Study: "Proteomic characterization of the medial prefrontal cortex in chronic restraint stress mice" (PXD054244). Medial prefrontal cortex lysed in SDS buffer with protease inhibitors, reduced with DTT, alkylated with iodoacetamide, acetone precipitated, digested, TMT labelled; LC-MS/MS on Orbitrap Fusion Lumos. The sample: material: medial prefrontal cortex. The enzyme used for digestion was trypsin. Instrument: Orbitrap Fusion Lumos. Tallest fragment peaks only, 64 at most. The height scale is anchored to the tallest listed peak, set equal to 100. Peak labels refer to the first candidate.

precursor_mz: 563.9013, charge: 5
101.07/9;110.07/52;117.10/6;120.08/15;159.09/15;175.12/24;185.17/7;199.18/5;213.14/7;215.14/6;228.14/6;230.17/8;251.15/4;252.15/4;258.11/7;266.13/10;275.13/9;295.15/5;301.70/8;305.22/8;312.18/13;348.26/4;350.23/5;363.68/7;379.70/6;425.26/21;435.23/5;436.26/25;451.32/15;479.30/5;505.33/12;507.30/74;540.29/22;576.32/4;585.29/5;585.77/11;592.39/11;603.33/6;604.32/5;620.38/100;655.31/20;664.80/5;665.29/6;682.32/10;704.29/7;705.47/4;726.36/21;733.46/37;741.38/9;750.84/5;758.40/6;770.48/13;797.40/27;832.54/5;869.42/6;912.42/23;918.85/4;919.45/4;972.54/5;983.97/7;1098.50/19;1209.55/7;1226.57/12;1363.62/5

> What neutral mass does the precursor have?
2814.470 Da, which is the difference m/z − 1.00728 multiplied by 5.

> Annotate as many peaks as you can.
- y1 +R, 175.12
- y2 +H, 312.18
- y3 +I, 425.26
- y3++, 213.14
- y4 +D, 540.29
- y5 +D, 655.31
- y6 +A, 726.36
- y6++, 363.68
- y7 +A, 797.40
- y8 +D, 912.42
- y9 +W, 1098.50
- y10 +Q, 1226.57
- y11 +H, 1363.62
- y11++, 682.32
- y12++ +H, 750.84
- b1 +[TMTpro]-M, 436.26
- b2 +A, 507.30
- b3 +L, 620.38
- b4 +L, 733.46
- b5 +V, 832.54
- y2-NH3, 295.15
- y10-NH3, 1209.55
- y15-H2O++, 919.45
- y16-NH3++, 983.97
- a2, 479.30
- a3, 592.39
- a4, 705.47
- internal VQ, 228.14
- internal LH, 251.15
- internal QE, 258.11
- internal HQ, 266.13
- internal HH, 275.13
- imm. Q, 101.07
- imm. H, 110.07
- imm. W, 159.09
- cleaved tag, 305.22

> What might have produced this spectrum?
1) [TMTpro]-MALLVQELLHHQWDAADDIHR [high]